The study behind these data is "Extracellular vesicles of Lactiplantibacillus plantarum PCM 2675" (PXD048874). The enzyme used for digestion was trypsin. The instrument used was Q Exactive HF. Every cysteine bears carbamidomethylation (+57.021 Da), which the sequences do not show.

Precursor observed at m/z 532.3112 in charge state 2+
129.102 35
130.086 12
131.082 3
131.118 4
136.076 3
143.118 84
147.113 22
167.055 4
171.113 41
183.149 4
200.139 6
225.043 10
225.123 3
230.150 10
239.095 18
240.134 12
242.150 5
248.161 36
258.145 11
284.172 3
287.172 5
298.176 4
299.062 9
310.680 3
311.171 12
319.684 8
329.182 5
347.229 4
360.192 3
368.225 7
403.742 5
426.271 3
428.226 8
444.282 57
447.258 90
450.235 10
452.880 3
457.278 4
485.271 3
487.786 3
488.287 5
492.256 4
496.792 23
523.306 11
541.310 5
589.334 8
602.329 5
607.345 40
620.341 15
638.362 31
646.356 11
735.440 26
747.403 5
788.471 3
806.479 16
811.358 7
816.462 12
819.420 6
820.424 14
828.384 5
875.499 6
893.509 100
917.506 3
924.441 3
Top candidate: AVSAKYPVTK
Probability correct: 0.99
Modified residues: none; Error: +0.5 ppm; Bond coverage: 9 of 9; Source protein: Foldase protein PrsA 2 (prsA2, Q88T16); Location: 117-126; Measured neutral mass: 1062.608 Da
Assignments: 129.102 [y1-H2O]; 130.086 [y1-NH3]; 136.076 [imm Y]; 143.118 [a2]; 147.113 [y1]; 171.113 [b2]; 200.139 [internal AK]; 230.150 [a3]; 240.134 [b3-H2O]; 248.161 [y2]; 258.145 [b3]; 287.172 [internal SAK]; 298.176 [internal PVT]; 311.171 [b4-H2O]; 329.182 [b4]; 347.229 [y3]; 360.192 [internal YPV]; 368.225 [y6 2+]; 403.742 [y7 2+]; 426.271 [y4-H2O]; 444.282 [y4]; 447.258 [y8 2+]; 450.235 [internal SAKY]; 457.278 [b5]; 487.786 [y9-H2O 2+]; 488.287 [internal KYPV]; 496.792 [y9 2+]; 523.306 [precursor-H2O 2+]; 589.334 [y5-H2O]; 602.329 [b6-H2O]; 607.345 [y5]; 620.341 [b6]; 735.440 [y6]; 788.471 [y7-H2O]; 806.479 [y7]; 816.462 [b8]; 875.499 [y8-H2O]; 893.509 [y8]; 917.506 [b9]